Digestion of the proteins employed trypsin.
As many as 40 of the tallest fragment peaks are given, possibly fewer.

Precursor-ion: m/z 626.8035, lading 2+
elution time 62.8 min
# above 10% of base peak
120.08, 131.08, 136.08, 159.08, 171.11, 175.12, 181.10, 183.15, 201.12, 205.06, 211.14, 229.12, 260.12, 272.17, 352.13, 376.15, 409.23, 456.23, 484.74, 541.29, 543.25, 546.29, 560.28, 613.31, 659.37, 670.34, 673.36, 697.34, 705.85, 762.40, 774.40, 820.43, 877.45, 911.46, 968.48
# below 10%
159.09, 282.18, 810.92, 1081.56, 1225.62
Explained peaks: 175.12: y1 | 560.28: y5 | 673.36: y6 | 820.43: y7 | 877.45: y8 | 229.12: b2 | 376.15: b3 | 543.25: y5-NH3 | 201.12: a2 | 352.13: int M(ox)GF | 120.08: imm(F)
Peptide: DLM(ox)GFLPSSNR, firm, 99%
PTMs: oxidation on M3
Calculated mass: 1251.5918 Da
Error: +0.5 ppm
Explained intensity: 35%
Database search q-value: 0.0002
From protein: Propionyl-CoA carboxylase beta chain, mitochondrial (PTSG_01235, F2U173)
Organism: Salpingoeca rosetta